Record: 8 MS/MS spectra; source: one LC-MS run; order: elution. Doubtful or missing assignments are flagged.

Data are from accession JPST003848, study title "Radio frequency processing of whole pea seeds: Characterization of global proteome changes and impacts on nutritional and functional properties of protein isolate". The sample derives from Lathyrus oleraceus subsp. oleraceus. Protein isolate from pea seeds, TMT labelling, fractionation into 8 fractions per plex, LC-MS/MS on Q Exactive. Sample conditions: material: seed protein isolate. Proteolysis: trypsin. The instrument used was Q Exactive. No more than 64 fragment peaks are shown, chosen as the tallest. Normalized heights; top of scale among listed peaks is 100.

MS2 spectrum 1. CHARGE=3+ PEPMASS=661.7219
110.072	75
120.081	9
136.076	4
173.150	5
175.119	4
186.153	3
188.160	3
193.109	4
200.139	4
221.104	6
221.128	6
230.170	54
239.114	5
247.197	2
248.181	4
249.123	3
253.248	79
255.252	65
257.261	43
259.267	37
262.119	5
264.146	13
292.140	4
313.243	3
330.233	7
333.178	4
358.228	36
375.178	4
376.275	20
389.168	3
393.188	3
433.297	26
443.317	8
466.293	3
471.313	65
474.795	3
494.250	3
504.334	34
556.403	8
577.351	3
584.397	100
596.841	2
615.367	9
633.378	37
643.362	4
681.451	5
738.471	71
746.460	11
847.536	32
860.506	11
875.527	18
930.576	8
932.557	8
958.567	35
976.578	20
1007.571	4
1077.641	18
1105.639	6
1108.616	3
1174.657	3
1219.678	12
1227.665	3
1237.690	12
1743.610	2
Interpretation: (tmt)-QLLPGHTFNIEAGK(tmt)
ID confidence: very high
Molecular formula: C85[13C]8H149N21[15N]2O24; Precursor mass error: +4.2 ppm; Residues the ladder does not order: none
Assigned peaks:
110.072	75 "imm(H)"
120.081	9 "imm(F)"
136.076	4 "n/a"
173.150	5 "n/a"
175.119	4 "n/a"
186.153	3 "n/a"
188.160	3 "n/a"
193.109	4 "n/a"
200.139	4 "n/a"
221.104	6 "int. HT-H2O"
221.128	6 "int. TF-CO"
230.170	54 "cleaved tag"
239.114	5 "int. HT"
247.197	2 "n/a"
248.181	4 "n/a"
249.123	3 "int. TF"
253.248	79 "n/a"
255.252	65 "n/a"
257.261	43 "n/a"
259.267	37 "n/a"
262.119	5 "int. FN"
264.146	13 "n/a"
292.140	4 "int. PGH"
313.243	3 "n/a"
330.233	7 "a1"
333.178	4 "n/a"
358.228	36 "b1"
375.178	4 "n/a"
376.275	20 "y1"
389.168	3 "n/a"
393.188	3 "int. PGHT"
433.297	26 "y2"
443.317	8 "a2"
466.293	3 "n/a"
471.313	65 "b2"
474.795	3 "n/a"
494.250	3 "n/a"
504.334	34 "y3"
556.403	8 "a3"
577.351	3 "n/a"
584.397	100 "b3"
596.841	2 "n/a"
615.367	9 "y4-H2O"
633.378	37 "y4"
643.362	4 "n/a"
681.451	5 "b4"
738.471	71 "b5"
746.460	11 "y5"
847.536	32 "a6"
860.506	11 "y6"
875.527	18 "b6"
930.576	8 "n/a"
932.557	8 "n/a"
958.567	35 "b7-H2O"
976.578	20 "b7"
1007.571	4 "y7"
1077.641	18 "n/a"
1105.639	6 "b8-H2O"
1108.616	3 "y8"
1174.657	3 "n/a"
1219.678	12 "b9-H2O"
1227.665	3 "y9-H2O"
1237.690	12 "b9"
1743.610	2 "n/a"

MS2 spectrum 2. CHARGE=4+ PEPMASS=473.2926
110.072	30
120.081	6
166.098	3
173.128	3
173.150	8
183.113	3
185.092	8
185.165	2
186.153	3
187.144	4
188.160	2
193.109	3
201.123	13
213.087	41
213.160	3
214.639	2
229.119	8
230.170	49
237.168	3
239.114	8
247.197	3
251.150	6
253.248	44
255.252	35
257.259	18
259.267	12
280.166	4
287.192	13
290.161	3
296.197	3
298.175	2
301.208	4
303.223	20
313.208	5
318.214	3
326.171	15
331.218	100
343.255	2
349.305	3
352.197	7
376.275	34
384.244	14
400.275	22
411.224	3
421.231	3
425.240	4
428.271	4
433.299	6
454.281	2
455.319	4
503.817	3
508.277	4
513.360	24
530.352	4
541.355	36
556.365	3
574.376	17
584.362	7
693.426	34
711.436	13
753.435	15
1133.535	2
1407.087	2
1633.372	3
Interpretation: (tmt)-TPLPDIVTIHTPK(tmt)
ID confidence: very high
Molecular formula: C82[13C]8H150N18[15N]2O23; Precursor mass error: +1.1 ppm; Residues the ladder does not order: P4-D5, I6-I9
Assigned peaks:
110.072	30 "imm(H)"
120.081	6 "n/a"
166.098	3 "n/a"
173.128	3 "int. VT-CO"
173.150	8 "n/a"
183.113	3 "int. VT-H2O"
185.092	8 "int. PD-CO"
185.165	2 "int. IV-CO"
186.153	3 "n/a"
187.144	4 "n/a"
188.160	2 "n/a"
193.109	3 "n/a"
201.123	13 "int. VT"
213.087	41 "int. PD"
213.160	3 "int. IV"
214.639	2 "n/a"
229.119	8 "int. DI"
230.170	49 "cleaved tag"
237.168	3 "y2^2+"
239.114	8 "int. HT"
247.197	3 "n/a"
251.150	6 "int. IH"
253.248	44 "n/a"
255.252	35 "n/a"
257.259	18 "n/a"
259.267	12 "n/a"
280.166	4 "n/a"
287.192	13 "n/a"
290.161	3 "n/a"
296.197	3 "n/a"
298.175	2 "n/a"
301.208	4 "n/a"
303.223	20 "a1"
313.208	5 "n/a"
318.214	3 "n/a"
326.171	15 "int. LPD"
331.218	100 "b1"
343.255	2 "n/a"
349.305	3 "n/a"
352.197	7 "int. TIH"
376.275	34 "y1"
384.244	14 "n/a"
400.275	22 "a2"
411.224	3 "n/a"
421.231	3 "n/a"
425.240	4 "int. PDIV"
428.271	4 "b2"
433.299	6 "n/a"
454.281	2 "y6-H2O^2+"
455.319	4 "y2-H2O"
503.817	3 "y7-H2O^2+"
508.277	4 "n/a"
513.360	24 "a3"
530.352	4 "n/a"
541.355	36 "b3"
556.365	3 "y3-H2O"
574.376	17 "y3"
584.362	7 "n/a"
693.426	34 "y4-H2O"
711.436	13 "y4"
753.435	15 "b5"
1133.535	2 "n/a"
1407.087	2 "n/a"
1633.372	3 "n/a"

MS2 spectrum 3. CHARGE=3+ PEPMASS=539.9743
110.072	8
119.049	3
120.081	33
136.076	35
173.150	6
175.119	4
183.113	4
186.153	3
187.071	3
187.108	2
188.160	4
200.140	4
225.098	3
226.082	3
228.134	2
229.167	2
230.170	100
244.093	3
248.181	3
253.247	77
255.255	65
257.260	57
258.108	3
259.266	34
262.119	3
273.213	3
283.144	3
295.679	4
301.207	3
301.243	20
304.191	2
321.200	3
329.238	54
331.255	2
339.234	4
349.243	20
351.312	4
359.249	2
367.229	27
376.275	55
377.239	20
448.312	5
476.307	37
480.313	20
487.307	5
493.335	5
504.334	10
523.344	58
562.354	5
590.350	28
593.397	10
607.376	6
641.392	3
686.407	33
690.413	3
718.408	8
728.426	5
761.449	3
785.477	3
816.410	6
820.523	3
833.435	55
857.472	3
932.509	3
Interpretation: (tmt)-VFNQDVYFK(tmt)
ID confidence: very high
Molecular formula: C72[13C]8H118N14[15N]2O19; Precursor mass error: +2.6 ppm; Protein: Pyruvate kinase (KIW84_062138, A0A9D4W506); Position in protein: 373-381; Residues the ladder does not order: none
Assigned peaks:
110.072	8 "n/a"
119.049	3 "n/a"
120.081	33 "imm(F)"
136.076	35 "imm(Y)"
173.150	6 "n/a"
175.119	4 "n/a"
183.113	4 "n/a"
186.153	3 "n/a"
187.071	3 "n/a"
187.108	2 "n/a"
188.160	4 "n/a"
200.140	4 "n/a"
225.098	3 "n/a"
226.082	3 "n/a"
228.134	2 "n/a"
229.167	2 "n/a"
230.170	100 "cleaved tag"
244.093	3 "int. QD"
248.181	3 "n/a"
253.247	77 "n/a"
255.255	65 "n/a"
257.260	57 "n/a"
258.108	3 "n/a"
259.266	34 "n/a"
262.119	3 "int. FN"
273.213	3 "n/a"
283.144	3 "n/a"
295.679	4 "n/a"
301.207	3 "n/a"
301.243	20 "a1"
304.191	2 "n/a"
321.200	3 "n/a"
329.238	54 "b1"
331.255	2 "n/a"
339.234	4 "n/a"
349.243	20 "n/a"
351.312	4 "n/a"
359.249	2 "y1-NH3"
367.229	27 "n/a"
376.275	55 "y1"
377.239	20 "n/a"
448.312	5 "a2"
476.307	37 "b2"
480.313	20 "n/a"
487.307	5 "n/a"
493.335	5 "n/a"
504.334	10 "n/a"
523.344	58 "y2"
562.354	5 "a3"
590.350	28 "b3"
593.397	10 "n/a"
607.376	6 "n/a"
641.392	3 "n/a"
686.407	33 "y3"
690.413	3 "a4"
718.408	8 "b4"
728.426	5 "n/a"
761.449	3 "n/a"
785.477	3 "y4"
816.410	6 "b5-NH3"
820.523	3 "n/a"
833.435	55 "b5"
857.472	3 "n/a"
932.509	3 "b6"

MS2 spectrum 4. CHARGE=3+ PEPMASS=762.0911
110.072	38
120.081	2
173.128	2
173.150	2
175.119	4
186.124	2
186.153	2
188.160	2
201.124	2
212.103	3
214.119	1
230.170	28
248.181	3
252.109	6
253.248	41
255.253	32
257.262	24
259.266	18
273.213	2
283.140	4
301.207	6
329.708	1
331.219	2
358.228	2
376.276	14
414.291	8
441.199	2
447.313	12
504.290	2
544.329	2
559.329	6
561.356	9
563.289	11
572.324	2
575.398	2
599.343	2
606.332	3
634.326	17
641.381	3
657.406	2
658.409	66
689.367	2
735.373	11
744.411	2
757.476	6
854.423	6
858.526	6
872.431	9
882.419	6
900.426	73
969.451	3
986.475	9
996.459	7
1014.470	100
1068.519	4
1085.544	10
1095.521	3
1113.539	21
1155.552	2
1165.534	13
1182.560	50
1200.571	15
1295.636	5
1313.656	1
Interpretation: [+229.1629]-ALC[+45.9877]AEHNVSLLTVPNAK[+229.1629]
ID confidence: high
Protein: 40S ribosomal protein S12 (KIW84_071255, A0A9D4VIJ7); Position in protein: 79-95
Assigned peaks:
110.072	38 "imm(H)"
120.081	2 "n/a"
173.128	2 "int. SL-CO"
173.150	2 "n/a"
175.119	4 "n/a"
186.124	2 "int. NV-CO"
186.153	2 "n/a"
188.160	2 "n/a"
201.124	2 "int. SL"
212.103	3 "int. PN"
214.119	1 "int. NV"
230.170	28 "cleaved tag"
248.181	3 "n/a"
252.109	6 "int. HN"
253.248	41 "n/a"
255.253	32 "n/a"
257.262	24 "n/a"
259.266	18 "n/a"
273.213	2 "a1"
283.140	4 "int. PNA"
301.207	6 "b1"
329.708	1 "y4^2+"
331.219	2 "n/a"
358.228	2 "n/a"
376.276	14 "y1"
414.291	8 "b2"
441.199	2 "n/a"
447.313	12 "y2"
504.290	2 "n/a"
544.329	2 "y3-NH3"
559.329	6 "n/a"
561.356	9 "y3"
563.289	11 "b3"
572.324	2 "n/a"
575.398	2 "n/a"
599.343	2 "n/a"
606.332	3 "a4"
634.326	17 "b4"
641.381	3 "y4-NH3"
657.406	2 "n/a"
658.409	66 "y4"
689.367	2 "n/a"
735.373	11 "n/a"
744.411	2 "n/a"
757.476	6 "y5"
854.423	6 "n/a"
858.526	6 "y6"
872.431	9 "a6"
882.419	6 "b6-H2O"
900.426	73 "b6"
969.451	3 "n/a"
986.475	9 "a7"
996.459	7 "b7-H2O"
1014.470	100 "b7"
1068.519	4 "n/a"
1085.544	10 "a8"
1095.521	3 "b8-H2O"
1113.539	21 "b8"
1155.552	2 "n/a"
1165.534	13 "n/a"
1182.560	50 "b9-H2O"
1200.571	15 "b9"
1295.636	5 "b10-H2O"
1313.656	1 "b10"

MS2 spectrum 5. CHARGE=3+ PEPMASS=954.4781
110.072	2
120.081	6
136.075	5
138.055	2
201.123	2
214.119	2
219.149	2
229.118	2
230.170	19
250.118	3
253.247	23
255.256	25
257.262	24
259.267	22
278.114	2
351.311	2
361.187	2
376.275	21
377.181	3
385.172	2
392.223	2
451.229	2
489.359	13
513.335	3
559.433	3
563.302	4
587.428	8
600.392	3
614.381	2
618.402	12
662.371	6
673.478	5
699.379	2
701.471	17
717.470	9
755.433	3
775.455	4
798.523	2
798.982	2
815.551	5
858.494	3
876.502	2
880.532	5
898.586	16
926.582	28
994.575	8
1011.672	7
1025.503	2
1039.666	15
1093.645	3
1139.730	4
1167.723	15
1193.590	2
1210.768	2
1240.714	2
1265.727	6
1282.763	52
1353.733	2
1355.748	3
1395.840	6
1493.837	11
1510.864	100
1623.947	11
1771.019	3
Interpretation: [+229.1629]-EGFVLTC[+45.9877]VSYPTADC[+45.9877]VIQTHK[+229.1629]
ID confidence: high
Protein: Ferredoxin (KIW84_074410, A0A9D4VU09); Position in protein: 130-150
Assigned peaks:
110.072	2 "imm(H)"
120.081	6 "imm(F)"
136.075	5 "imm(Y)"
138.055	2 "n/a"
201.123	2 "n/a"
214.119	2 "n/a"
219.149	2 "n/a"
229.118	2 "n/a"
230.170	19 "cleaved tag"
250.118	3 "n/a"
253.247	23 "n/a"
255.256	25 "n/a"
257.262	24 "n/a"
259.267	22 "n/a"
278.114	2 "n/a"
351.311	2 "n/a"
361.187	2 "n/a"
376.275	21 "y1"
377.181	3 "n/a"
385.172	2 "n/a"
392.223	2 "n/a"
451.229	2 "n/a"
489.359	13 "n/a"
513.335	3 "y2"
559.433	3 "n/a"
563.302	4 "b3"
587.428	8 "n/a"
600.392	3 "n/a"
614.381	2 "y3"
618.402	12 "n/a"
662.371	6 "b4"
673.478	5 "n/a"
699.379	2 "n/a"
701.471	17 "n/a"
717.470	9 "n/a"
755.433	3 "n/a"
775.455	4 "b5"
798.523	2 "n/a"
798.982	2 "n/a"
815.551	5 "n/a"
858.494	3 "b6-H2O"
876.502	2 "b6"
880.532	5 "n/a"
898.586	16 "n/a"
926.582	28 "n/a"
994.575	8 "n/a"
1011.672	7 "n/a"
1025.503	2 "b7"
1039.666	15 "n/a"
1093.645	3 "n/a"
1139.730	4 "n/a"
1167.723	15 "n/a"
1193.590	2 "b9-H2O"
1210.768	2 "n/a"
1240.714	2 "n/a"
1265.727	6 "n/a"
1282.763	52 "n/a"
1353.733	2 "n/a"
1355.748	3 "n/a"
1395.840	6 "n/a"
1493.837	11 "n/a"
1510.864	100 "n/a"
1623.947	11 "n/a"
1771.019	3 "n/a"
Probable co-eluting peptide: (tmt)-K(tmt)NPQLQDLDIFVNYVEIK(tmt)/3 at m/z 955.23, with y2 489.359, y3 618.402, b2 701.471, y4 717.470, b3 798.523, y5 880.532, b4 926.582, y6 994.575, b5 1039.666, y7 1093.645, b6 1167.723, y8 1240.714, b8 1395.840, b9 1510.864, b10 1623.947, b11 1771.019

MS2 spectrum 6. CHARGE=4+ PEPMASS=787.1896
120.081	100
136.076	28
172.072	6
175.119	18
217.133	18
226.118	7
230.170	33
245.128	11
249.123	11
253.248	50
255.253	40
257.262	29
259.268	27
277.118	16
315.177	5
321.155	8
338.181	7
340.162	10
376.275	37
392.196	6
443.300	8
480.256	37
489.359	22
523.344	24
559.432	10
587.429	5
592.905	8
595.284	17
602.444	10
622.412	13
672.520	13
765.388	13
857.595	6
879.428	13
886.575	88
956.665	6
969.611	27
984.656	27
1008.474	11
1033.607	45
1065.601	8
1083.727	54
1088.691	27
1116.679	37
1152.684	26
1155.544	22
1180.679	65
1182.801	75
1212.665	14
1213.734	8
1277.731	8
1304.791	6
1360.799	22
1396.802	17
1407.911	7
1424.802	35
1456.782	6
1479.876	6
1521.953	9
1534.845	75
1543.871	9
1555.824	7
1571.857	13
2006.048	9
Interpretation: (tmt)-YVIRPYTPISDPESTGYFDLLIK(tmt)
ID confidence: low
Assigned peaks:
120.081	100 "imm(F)"
136.076	28 "imm(Y)"
172.072	6 "n/a"
175.119	18 "n/a"
217.133	18 "n/a"
226.118	7 "n/a"
230.170	33 "cleaved tag"
245.128	11 "n/a"
249.123	11 "n/a"
253.248	50 "n/a"
255.253	40 "n/a"
257.262	29 "n/a"
259.268	27 "n/a"
277.118	16 "n/a"
315.177	5 "n/a"
321.155	8 "n/a"
338.181	7 "n/a"
340.162	10 "n/a"
376.275	37 "y1"
392.196	6 "n/a"
443.300	8 "n/a"
480.256	37 "n/a"
489.359	22 "y2"
523.344	24 "n/a"
559.432	10 "n/a"
587.429	5 "n/a"
592.905	8 "n/a"
595.284	17 "n/a"
602.444	10 "y3"
622.412	13 "n/a"
672.520	13 "n/a"
765.388	13 "n/a"
857.595	6 "n/a"
879.428	13 "n/a"
886.575	88 "n/a"
956.665	6 "n/a"
969.611	27 "n/a"
984.656	27 "n/a"
1008.474	11 "n/a"
1033.607	45 "n/a"
1065.601	8 "n/a"
1083.727	54 "n/a"
1088.691	27 "n/a"
1116.679	37 "n/a"
1152.684	26 "n/a"
1155.544	22 "n/a"
1180.679	65 "y8-NH3"
1182.801	75 "n/a"
1212.665	14 "n/a"
1213.734	8 "n/a"
1277.731	8 "n/a"
1304.791	6 "n/a"
1360.799	22 "n/a"
1396.802	17 "n/a"
1407.911	7 "n/a"
1424.802	35 "n/a"
1456.782	6 "n/a"
1479.876	6 "n/a"
1521.953	9 "n/a"
1534.845	75 "b11"
1543.871	9 "n/a"
1555.824	7 "n/a"
1571.857	13 "n/a"
2006.048	9 "b16"

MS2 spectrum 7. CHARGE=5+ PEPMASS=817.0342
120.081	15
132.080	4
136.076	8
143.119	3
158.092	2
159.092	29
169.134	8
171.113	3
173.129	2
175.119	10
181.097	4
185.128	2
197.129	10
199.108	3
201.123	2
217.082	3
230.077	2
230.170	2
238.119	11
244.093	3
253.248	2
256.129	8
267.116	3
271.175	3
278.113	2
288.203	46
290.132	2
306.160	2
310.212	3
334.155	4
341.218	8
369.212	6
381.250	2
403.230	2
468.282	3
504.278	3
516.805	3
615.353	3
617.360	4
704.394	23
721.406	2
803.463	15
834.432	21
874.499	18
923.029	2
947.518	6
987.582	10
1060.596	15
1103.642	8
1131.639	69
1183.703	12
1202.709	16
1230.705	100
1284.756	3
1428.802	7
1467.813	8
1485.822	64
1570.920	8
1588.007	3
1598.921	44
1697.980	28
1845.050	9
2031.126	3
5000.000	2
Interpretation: (tmt)-FREGDIIAVPTGIVFWMYNDQDTPVIAVSLTDIR
ID confidence: very high
Molecular formula: C184[13C]4H291N44[15N]O54S; Precursor mass error: +2.8 ppm; Residues the ladder does not order: F1-D5, P10-T11, M17-D22, P24-V25
Assigned peaks:
120.081	15 "imm(F)"
132.080	4 "n/a"
136.076	8 "imm(Y)"
143.119	3 "int. AV-CO"
158.092	2 "y1-NH3"
159.092	29 "imm(W)"
169.134	8 "int. VP-CO"
171.113	3 "int. AV"
173.129	2 "int. SL-CO"
175.119	10 "y1"
181.097	4 "int. PT-H2O"
185.128	2 "int. IA"
197.129	10 "int. VP"
199.108	3 "int. PT"
201.123	2 "int. SL"
217.082	3 "int. DT"
230.077	2 "int. ND"
230.170	2 "cleaved tag"
238.119	11 "int. PTG-H2O"
244.093	3 "int. DQ"
253.248	2 "n/a"
256.129	8 "int. PTG"
267.116	3 "n/a"
271.175	3 "y2-NH3"
278.113	2 "int. YN"
288.203	46 "y2"
290.132	2 "n/a"
306.160	2 "int. FW-CO"
310.212	3 "int. PVI"
334.155	4 "int. FW"
341.218	8 "n/a"
369.212	6 "int. AVPT"
381.250	2 "int. IAVP"
403.230	2 "y3"
468.282	3 "int. PTGIV"
504.278	3 "y4"
516.805	3 "n/a"
615.353	3 "int. PTGIVF"
617.360	4 "y5"
704.394	23 "y6"
721.406	2 "n/a"
803.463	15 "y7"
834.432	21 "b5"
874.499	18 "y8"
923.029	2 "b15^2+"
947.518	6 "b6"
987.582	10 "y9"
1060.596	15 "b7"
1103.642	8 "a8"
1131.639	69 "b8"
1183.703	12 "y11"
1202.709	16 "a9"
1230.705	100 "b9"
1284.756	3 "y12"
1428.802	7 "b11"
1467.813	8 "b12-H2O"
1485.822	64 "b12"
1570.920	8 "a13"
1588.007	3 "n/a"
1598.921	44 "b13"
1697.980	28 "b14"
1845.050	9 "b15"
2031.126	3 "b16"
5000.000	2 "n/a"

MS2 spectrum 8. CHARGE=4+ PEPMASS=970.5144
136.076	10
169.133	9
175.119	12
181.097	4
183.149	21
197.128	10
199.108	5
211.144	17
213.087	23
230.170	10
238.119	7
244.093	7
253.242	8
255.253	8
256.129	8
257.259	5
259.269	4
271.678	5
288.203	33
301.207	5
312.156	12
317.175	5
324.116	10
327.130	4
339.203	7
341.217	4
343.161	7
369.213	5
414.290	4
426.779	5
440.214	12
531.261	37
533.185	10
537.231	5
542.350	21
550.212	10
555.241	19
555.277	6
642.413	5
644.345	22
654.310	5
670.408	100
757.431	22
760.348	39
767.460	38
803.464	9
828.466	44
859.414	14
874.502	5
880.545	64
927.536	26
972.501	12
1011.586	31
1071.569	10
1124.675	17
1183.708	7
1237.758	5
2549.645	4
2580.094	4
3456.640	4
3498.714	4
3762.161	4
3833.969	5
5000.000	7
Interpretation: [+229.1629]-ALQQPLMLIVPDVQDVYTPLQTDVIVPLPEC[+45.9877]R
ID confidence: high
Protein: Protein transport protein Sec24-like At4g32640 (KIW84_066222, A0A9D4WF72); Position in protein: 553-584
Assigned peaks:
136.076	10 "imm(Y)"
169.133	9 "int. VP-CO"
175.119	12 "y1"
181.097	4 "int. TP-H2O"
183.149	21 "int. PL-CO"
197.128	10 "int. VP"
199.108	5 "int. TP"
211.144	17 "int. PL"
213.087	23 "int. PD"
230.170	10 "cleaved tag"
238.119	7 "n/a"
244.093	7 "int. QD"
253.242	8 "n/a"
255.253	8 "n/a"
256.129	8 "n/a"
257.259	5 "n/a"
259.269	4 "n/a"
271.678	5 "n/a"
288.203	33 "n/a"
301.207	5 "b1"
312.156	12 "int. VPD"
317.175	5 "n/a"
324.116	10 "y2"
327.130	4 "n/a"
339.203	7 "int. QPL"
341.217	4 "n/a"
343.161	7 "int. DVQ"
369.213	5 "n/a"
414.290	4 "b2"
426.779	5 "n/a"
440.214	12 "int. PDVQ"
531.261	37 "n/a"
533.185	10 "y4-NH3"
537.231	5 "n/a"
542.350	21 "b3"
550.212	10 "y4"
555.241	19 "int. PDVQD"
555.277	6 "int. PLQTD"
642.413	5 "a4"
644.345	22 "n/a"
654.310	5 "int. PDVQDV"
670.408	100 "b4"
757.431	22 "n/a"
760.348	39 "y6"
767.460	38 "b5"
803.464	9 "n/a"
828.466	44 "n/a"
859.414	14 "y7"
874.502	5 "n/a"
880.545	64 "b6"
927.536	26 "n/a"
972.501	12 "y8"
1011.586	31 "b7"
1071.569	10 "y9"
1124.675	17 "b8"
1183.708	7 "n/a"
1237.758	5 "b9"
2549.645	4 "n/a"
2580.094	4 "n/a"
3456.640	4 "n/a"
3498.714	4 "n/a"
3762.161	4 "n/a"
3833.969	5 "n/a"
5000.000	7 "n/a"